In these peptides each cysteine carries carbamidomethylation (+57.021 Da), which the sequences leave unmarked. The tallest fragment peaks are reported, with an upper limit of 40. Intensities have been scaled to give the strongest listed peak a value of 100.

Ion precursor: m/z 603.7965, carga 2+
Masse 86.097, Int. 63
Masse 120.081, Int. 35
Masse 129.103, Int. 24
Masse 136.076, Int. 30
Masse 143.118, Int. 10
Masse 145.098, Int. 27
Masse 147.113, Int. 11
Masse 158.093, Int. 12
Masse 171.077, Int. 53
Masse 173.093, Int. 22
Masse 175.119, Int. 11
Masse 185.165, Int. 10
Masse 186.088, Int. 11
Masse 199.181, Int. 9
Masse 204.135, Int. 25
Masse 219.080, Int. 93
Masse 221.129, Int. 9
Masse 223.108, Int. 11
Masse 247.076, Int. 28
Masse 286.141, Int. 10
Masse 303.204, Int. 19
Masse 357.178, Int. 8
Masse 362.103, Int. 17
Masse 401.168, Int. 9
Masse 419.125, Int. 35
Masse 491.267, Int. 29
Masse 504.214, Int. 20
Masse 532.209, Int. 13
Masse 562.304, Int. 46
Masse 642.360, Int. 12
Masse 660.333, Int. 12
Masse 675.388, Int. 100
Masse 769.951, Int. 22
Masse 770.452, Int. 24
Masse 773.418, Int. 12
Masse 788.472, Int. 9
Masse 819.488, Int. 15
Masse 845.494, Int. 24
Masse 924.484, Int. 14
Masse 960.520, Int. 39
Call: DMDGIIAGMVGK
Certainty: 0.99
PTMs: none; Elemental formula: C50H87N13O17S2; Theoretical neutral mass: 1205.5784 Da; Precursor mass error: +0.0 ppm; Cleavages seen: 9 of 11; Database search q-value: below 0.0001; Precursor neutral mass: 1205.578 Da
Peak identities:
| m/z | ion |
|---|---|
| 86.097 | Imm-L/I |
| 129.103 | y1-H2O |
| 147.113 | y1 |
| 204.135 | y2 |
| 219.080 | a2 |
| 247.076 | b2 |
| 286.141 | internal DGI |
| 303.204 | y3 |
| 362.103 | b3 |
| 419.125 | b4 |
| 491.267 | y5 |
| 504.214 | a5 |
| 532.209 | b5 |
| 562.304 | y6 |
| 675.388 | y7 |
| 788.472 | y8 |
| 845.494 | y9 |
| 960.520 | y10 |

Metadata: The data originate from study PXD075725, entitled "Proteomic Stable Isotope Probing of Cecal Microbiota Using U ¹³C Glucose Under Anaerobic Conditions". Recorded for this sample: organism: mouse cecal microbiota; treatment: 100% U-13C glucose labelling; medium: deoxygenated M9 medium with 0.3 g/L sodium thioglycolate; setting: anaerobic incubation. The proteins were cleaved with trypsin. MS/MS on Orbitrap Fusion Lumos, fragmentation by HCD.